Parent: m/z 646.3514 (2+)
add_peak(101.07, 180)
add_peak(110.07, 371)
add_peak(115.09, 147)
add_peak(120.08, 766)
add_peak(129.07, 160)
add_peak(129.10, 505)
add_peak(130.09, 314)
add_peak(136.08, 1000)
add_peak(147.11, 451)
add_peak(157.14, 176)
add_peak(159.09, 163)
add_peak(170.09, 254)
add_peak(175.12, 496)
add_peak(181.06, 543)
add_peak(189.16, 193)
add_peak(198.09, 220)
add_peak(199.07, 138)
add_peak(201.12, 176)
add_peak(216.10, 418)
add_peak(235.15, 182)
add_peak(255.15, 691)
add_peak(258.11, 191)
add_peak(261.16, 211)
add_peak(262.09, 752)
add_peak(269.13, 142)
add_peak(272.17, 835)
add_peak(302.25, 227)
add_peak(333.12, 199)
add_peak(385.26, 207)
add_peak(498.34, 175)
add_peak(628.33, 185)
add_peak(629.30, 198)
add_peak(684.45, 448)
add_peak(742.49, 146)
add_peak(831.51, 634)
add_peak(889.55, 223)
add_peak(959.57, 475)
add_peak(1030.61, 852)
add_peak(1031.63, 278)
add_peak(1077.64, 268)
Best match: NM[+15.9949]AQFSVLLPR (prob. 99%)
Modifications: oxidation on M2
Error: +9.9 ppm
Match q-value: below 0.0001
Protein: S-methyl-5'-thioadenosine phosphorylase (MTAP, Q13126)
Residues: 272-282
Species: Homo sapiens
Neutral mass: 1290.688 Da
Order not fixed by the main ion series: N1-M2, S6-V7
Peaks accounted for: immonium Q (101.07), immonium F (120.08), y1 (175.12), b2-CH4SO (198.09), y2-NH3 (255.15), b2 (262.09), b3-CH4SO (269.13), y2 (272.17), b3 (333.12), y3 (385.26), y4 (498.34), y6 (684.45), y7 (831.51), y8 (959.57), y9 (1030.61)

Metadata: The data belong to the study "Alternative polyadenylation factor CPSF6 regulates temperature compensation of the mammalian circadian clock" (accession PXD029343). The sample was obtained from Homo sapiens. The sample: strain: U-2 OS; material: cells. Digest: trypsin. Data were collected with HCD fragmentation on Q Exactive HF.